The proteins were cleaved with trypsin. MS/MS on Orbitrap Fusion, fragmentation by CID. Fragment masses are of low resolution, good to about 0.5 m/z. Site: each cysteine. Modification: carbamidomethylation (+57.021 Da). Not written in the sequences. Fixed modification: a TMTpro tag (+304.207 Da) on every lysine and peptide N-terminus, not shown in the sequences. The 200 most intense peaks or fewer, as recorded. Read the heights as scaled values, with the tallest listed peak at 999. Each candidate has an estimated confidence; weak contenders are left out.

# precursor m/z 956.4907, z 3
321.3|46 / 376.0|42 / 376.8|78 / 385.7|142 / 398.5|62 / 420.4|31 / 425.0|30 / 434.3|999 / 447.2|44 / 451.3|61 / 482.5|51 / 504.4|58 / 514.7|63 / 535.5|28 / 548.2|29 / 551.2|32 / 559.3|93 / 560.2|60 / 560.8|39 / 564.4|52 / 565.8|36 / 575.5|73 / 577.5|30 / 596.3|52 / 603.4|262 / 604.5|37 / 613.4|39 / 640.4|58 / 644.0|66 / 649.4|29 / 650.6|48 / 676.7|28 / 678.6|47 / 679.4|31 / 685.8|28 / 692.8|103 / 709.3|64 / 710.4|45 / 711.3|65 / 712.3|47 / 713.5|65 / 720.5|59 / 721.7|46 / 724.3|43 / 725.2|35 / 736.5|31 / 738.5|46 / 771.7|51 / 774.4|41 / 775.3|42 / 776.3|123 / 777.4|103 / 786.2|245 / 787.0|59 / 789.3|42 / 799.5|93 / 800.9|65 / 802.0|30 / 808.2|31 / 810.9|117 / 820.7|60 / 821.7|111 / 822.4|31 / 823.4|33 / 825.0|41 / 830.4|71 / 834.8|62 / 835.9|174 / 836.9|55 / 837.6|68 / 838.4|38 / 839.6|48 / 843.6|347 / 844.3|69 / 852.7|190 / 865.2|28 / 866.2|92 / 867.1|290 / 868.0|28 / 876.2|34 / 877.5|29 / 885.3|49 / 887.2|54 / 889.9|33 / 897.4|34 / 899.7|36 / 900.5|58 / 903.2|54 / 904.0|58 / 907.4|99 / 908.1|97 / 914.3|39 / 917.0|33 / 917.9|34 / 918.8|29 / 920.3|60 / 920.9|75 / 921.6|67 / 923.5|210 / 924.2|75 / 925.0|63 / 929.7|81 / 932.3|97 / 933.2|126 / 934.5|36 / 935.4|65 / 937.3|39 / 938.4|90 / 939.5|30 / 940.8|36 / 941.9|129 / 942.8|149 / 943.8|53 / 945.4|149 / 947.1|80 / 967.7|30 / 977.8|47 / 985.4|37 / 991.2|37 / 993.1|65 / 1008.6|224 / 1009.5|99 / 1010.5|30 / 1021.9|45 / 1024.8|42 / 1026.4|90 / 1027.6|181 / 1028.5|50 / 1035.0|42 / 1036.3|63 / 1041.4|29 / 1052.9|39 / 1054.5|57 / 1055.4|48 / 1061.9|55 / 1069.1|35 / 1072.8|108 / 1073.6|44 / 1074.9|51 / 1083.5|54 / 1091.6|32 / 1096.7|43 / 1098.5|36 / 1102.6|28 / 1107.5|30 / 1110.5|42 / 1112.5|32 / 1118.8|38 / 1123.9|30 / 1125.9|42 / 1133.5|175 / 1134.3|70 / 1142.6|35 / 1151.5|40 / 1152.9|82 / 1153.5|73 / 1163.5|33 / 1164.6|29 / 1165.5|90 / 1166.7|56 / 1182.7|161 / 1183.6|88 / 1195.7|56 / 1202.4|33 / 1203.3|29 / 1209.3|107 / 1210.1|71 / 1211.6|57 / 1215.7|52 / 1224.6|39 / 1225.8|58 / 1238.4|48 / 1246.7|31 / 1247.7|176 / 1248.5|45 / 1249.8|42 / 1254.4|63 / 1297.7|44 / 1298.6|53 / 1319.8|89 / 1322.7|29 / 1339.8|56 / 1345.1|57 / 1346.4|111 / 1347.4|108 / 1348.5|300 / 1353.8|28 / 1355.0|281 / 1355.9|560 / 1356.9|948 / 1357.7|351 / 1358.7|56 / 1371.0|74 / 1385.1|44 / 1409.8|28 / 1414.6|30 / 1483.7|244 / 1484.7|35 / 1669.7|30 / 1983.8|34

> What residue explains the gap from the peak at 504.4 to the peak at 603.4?
Observed difference: 99.0. Matching residue: valine (V). Residue mass: 99.1.

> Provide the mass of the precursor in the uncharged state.
The calculation (m/z − 1.00728) × 3 returns 2866.450 Da.

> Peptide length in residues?
Its length is 21 residues.

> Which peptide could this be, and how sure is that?
* AAGVPVVEGYHGEDQSDQCLK | near certain, 99%

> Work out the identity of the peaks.
451.3 = y1; 564.4 = y2; 852.7 = y4; 1054.5 = y6; 1182.7 = y7; 1297.7 = y8; 1483.7 = y10; 810.9 = y11++; 1035.0 = y15++; 1133.5 = y17++; 447.2 = b2; 504.4 = b3; 603.4 = b4; 799.5 = b6; 1027.6 = b8; 1247.7 = b10; 692.8 = b11++; 786.2 = b13++; 843.6 = b14++; 907.4 = b15++; 1008.6 = b17++; 1072.8 = b18++; 1152.9 = b19++; 1209.3 = b20++; 434.3 = y1-NH3; 604.5 = b4 isotope; 1028.5 = b8 isotope; 1055.4 = y6 isotope; 1183.6 = y7 isotope; 1484.7 = y10 isotope

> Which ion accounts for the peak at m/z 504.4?
m/z 504.4 is labelled b3, which refers to the first 3 residues (AAG), charge 1+.

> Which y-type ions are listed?
y1, y2, y4, y6, y7, y8, y10, y11, y15 and y17.